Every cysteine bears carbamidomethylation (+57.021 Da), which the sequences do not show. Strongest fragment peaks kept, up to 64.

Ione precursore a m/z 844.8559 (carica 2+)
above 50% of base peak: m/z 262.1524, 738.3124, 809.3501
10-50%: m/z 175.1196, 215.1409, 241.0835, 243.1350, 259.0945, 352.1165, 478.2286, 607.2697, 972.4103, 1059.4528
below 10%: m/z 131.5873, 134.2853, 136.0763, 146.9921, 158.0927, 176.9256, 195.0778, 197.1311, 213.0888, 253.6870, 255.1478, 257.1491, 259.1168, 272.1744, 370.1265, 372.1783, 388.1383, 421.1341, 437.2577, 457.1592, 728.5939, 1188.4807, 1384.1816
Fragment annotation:
175.1196 → y1
262.1524 → y2
478.2286 → y4
607.2697 → y5
738.3124 → y6
809.3501 → y7
972.4103 → y8
1059.4528 → y9
1188.4807 → y10
243.1350 → b2
372.1783 → b3
158.0927 → y1-NH3
215.1409 → a2
241.0835 → int. EE-H2O
259.0945 → int. EE
370.1265 → int. EEE-H2O
388.1383 → int. EEE
136.0763 → Y immonium
Proposed peptide: LEEEESYAMETDSR (99%)
Mods: none | Molecular formula: C68H105N17O31S | Share of listed intensity explained: 87% | Protein: Zinc finger imprinted 2 (ZIM2, Q9NZV7) | Residues: 228-241 | Organism: Homo sapiens | Order taken from the database: L1-E2, T11-D12

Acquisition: The material is from Homo sapiens. The protease used was trypsin. Fragmentation: HCD.